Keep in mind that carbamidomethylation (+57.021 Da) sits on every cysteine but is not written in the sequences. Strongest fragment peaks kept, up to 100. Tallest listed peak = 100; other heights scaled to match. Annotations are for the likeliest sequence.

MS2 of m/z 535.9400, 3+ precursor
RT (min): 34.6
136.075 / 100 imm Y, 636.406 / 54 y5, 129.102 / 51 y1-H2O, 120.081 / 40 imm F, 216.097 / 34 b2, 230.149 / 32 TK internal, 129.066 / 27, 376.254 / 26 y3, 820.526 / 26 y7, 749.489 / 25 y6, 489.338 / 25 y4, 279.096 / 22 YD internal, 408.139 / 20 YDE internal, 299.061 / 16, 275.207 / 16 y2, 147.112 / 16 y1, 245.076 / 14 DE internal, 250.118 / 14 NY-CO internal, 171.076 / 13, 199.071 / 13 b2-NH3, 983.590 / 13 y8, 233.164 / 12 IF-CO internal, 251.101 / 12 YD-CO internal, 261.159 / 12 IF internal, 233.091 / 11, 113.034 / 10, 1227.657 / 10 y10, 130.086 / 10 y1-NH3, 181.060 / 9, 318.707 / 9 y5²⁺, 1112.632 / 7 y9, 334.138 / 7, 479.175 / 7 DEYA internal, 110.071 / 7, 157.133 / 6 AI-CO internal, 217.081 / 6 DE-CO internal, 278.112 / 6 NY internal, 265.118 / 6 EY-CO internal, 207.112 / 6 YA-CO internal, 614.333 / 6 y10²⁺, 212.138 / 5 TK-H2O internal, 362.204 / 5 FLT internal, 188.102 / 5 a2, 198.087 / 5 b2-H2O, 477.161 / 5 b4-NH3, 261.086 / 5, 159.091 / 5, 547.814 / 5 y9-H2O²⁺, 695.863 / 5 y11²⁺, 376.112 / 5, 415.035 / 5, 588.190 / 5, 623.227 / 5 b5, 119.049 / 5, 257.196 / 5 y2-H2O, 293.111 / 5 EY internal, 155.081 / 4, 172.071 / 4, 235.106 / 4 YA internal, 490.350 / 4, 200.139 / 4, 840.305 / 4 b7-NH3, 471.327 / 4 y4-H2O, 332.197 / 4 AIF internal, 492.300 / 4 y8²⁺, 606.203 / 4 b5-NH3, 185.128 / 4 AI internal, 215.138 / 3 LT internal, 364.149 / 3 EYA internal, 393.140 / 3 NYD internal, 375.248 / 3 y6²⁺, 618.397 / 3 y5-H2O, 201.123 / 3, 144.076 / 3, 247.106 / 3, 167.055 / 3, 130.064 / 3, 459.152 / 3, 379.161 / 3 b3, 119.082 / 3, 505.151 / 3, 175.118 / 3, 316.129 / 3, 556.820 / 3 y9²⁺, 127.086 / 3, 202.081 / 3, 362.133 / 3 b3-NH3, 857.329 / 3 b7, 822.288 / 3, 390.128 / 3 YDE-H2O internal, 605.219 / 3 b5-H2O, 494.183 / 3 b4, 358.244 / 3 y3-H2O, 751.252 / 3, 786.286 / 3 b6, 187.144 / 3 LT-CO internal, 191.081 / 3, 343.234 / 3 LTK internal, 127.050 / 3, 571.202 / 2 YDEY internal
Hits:
  TNYDEYAIFLTKK, probable
PTMs: none | Monoisotopic mass: 1604.8086 Da | Error: -6.5 ppm | Share of listed intensity explained: 80% | Protein: Protein AMBP (AMBP, P02760) | Species: Homo sapiens | Measured neutral mass: 1604.798 Da | Residues whose order the peaks leave open: T1-N2

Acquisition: The specimen is from Homo sapiens. Conditions of this sample: material: urine; clinical group: healthy; extract: protein fraction (ultrafiltration retentate, digested); fraction: fraction 6; method: LC-MS/MS, Q Exactive. Acquired with HCD fragmentation.